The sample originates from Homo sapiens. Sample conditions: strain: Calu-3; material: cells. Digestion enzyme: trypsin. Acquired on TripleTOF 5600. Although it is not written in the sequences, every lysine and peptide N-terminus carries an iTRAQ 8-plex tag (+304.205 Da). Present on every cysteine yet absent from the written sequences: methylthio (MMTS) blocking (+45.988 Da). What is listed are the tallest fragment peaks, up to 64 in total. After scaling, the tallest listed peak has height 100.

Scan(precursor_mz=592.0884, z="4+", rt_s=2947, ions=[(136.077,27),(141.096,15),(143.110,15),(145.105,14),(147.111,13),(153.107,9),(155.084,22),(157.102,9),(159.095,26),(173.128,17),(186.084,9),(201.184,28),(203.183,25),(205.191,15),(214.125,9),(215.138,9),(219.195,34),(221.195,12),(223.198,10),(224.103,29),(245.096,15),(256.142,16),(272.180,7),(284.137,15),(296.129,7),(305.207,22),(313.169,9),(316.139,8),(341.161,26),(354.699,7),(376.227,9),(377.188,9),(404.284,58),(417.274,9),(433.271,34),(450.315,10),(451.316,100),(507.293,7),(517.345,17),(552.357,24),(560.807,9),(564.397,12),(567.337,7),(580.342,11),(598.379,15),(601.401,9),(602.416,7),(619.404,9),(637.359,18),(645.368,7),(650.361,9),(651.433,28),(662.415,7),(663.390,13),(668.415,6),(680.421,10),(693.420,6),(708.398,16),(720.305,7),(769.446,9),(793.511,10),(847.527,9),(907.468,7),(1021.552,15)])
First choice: VTYTPM(+15.99)APGSYLISIK (probable)
Modifications: oxidation on M6 | Precursor mass error: +0.9 ppm | Matched intensity: 23% | Cleavages seen: 5 of 15 | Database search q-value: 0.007 | From protein: Filamin-A (FLNA, P21333) | Protein's organism: Homo sapiens | Residues whose order the peaks leave open: T2-T4, P5-I13
Annotated peaks: 451.316 (y(1)) | 404.284 (b(1)) | 651.433 (y(3)) | 136.077 (imm. Y) | 564.397 (y(2)) | 769.446 (b(4))